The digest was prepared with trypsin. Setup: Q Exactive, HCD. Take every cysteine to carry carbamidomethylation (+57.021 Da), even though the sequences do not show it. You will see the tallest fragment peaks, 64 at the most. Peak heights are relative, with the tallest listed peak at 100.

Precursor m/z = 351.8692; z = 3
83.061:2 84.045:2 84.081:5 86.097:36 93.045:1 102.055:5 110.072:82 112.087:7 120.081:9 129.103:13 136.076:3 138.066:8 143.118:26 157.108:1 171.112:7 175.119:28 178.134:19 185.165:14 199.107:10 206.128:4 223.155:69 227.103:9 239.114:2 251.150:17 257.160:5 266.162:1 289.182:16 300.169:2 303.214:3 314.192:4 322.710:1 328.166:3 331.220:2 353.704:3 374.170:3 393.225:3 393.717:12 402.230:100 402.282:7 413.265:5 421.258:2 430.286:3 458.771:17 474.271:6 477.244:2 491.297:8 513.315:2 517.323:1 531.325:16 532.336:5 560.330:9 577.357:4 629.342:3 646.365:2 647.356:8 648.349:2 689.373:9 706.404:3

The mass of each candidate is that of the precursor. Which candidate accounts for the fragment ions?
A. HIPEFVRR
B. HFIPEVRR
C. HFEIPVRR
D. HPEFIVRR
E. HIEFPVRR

The answer is A, HIPEFVRR. Per candidate, the matched b and y ions number 11 for A, 4 for B, 4 for C, 4 for D and 6 for E.

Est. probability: 99%
Matched peaks: 175.119 = y1+, 331.220 = y2+, 430.286 = y3+, 577.357 = y4+, 289.182 = y4++, 706.404 = y5+, 353.704 = y5++, 402.230 = y6++, 458.771 = y7++, 251.150 = b2+, 477.244 = b4+, 157.108 = y1-H2O+, 314.192 = y2-NH3+, 413.265 = y3-NH3+, 560.330 = y4-NH3+, 689.373 = y5-NH3+, 393.225 = y6-H2O++, 393.717 = y6-NH3++, 223.155 = a2+, 199.107 = int(PE-CO), 227.103 = int(PE), 374.170 = int(PEF), 629.342 = int(PEFVR), 84.045 = immonium E-H2O, 86.097 = immonium L/I, 102.055 = immonium E, 110.072 = immonium H, 112.087 = immonium R-NH3, 120.081 = immonium F